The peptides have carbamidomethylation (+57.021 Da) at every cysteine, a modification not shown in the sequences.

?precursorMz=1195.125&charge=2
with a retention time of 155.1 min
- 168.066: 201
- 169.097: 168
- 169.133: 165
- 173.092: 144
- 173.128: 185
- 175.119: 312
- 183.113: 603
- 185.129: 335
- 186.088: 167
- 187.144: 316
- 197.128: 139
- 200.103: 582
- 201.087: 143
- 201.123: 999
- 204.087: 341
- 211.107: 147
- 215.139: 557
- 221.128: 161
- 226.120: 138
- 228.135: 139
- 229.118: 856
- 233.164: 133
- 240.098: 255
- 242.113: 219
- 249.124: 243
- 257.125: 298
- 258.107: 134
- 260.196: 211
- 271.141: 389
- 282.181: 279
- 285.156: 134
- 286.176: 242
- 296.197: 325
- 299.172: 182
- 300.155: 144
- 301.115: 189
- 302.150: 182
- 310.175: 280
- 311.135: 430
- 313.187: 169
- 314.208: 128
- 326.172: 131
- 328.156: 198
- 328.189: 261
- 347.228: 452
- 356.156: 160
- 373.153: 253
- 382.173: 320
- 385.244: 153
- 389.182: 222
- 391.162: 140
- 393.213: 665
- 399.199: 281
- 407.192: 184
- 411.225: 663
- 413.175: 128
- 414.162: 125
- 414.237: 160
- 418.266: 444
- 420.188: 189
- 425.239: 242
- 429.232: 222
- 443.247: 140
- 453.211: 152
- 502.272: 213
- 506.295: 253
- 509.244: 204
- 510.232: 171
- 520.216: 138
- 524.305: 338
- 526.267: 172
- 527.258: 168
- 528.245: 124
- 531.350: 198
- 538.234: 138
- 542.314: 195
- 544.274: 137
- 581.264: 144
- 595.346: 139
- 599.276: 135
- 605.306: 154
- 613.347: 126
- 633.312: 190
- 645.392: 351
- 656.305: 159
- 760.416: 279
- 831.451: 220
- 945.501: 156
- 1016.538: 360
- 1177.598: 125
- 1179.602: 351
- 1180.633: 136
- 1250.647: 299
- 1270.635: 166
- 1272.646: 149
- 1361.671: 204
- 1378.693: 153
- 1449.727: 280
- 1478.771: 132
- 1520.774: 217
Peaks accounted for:
y2+ +LK 260.196
y3+ +S 347.228
y4+ +A 418.266
y5+ +L 531.350
y6+ +N 645.392
y7+ +D 760.416
y8+ +A 831.451
y9+ +N 945.501
y10+ +A 1016.538
y11+ +Y 1179.602
y12+ +A 1250.647
y13+ +Q 1378.693
y14+ +A 1449.727
y15+ +A 1520.774
b2+ +EV 229.118
b3+ +V 328.189
b4+ +T 429.232
b5+ +L 542.314
b6+ +A 613.347
y13-NH3+ 1361.671
b2-H2O+ 211.107
b3-H2O+ 310.175
b4-H2O+ 411.225
b5-H2O+ 524.305
b6-H2O+ 595.346
a2+ 201.123
internal-ANA 257.125
internal-QAA 271.141
internal-TLA 286.176
internal-VTL-H2O 296.197
internal-NLA 299.172
internal-NAD 301.115
internal-LAQ 313.187
internal-VTL 314.208
internal-VTLA 385.244
internal-AQQA 399.199
internal-TLAQ 414.237
internal-AYAN 420.188
What it could be: {"EVVTLAQQAAQAYANADNLASLK": 0.99}
Modified residues: none | Formula: C103H169N29O36 | Monoisotopic mass: 2388.2285 Da | Explained intensity: 46% | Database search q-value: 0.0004 | Organism: Chlamydomonas reinhardtii | Precursor neutral mass: 2388.235 Da

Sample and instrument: Sample origin: Chlamydomonas reinhardtii. Protease for the digest: trypsin. Instrument: Q Exactive HF; fragmentation: HCD.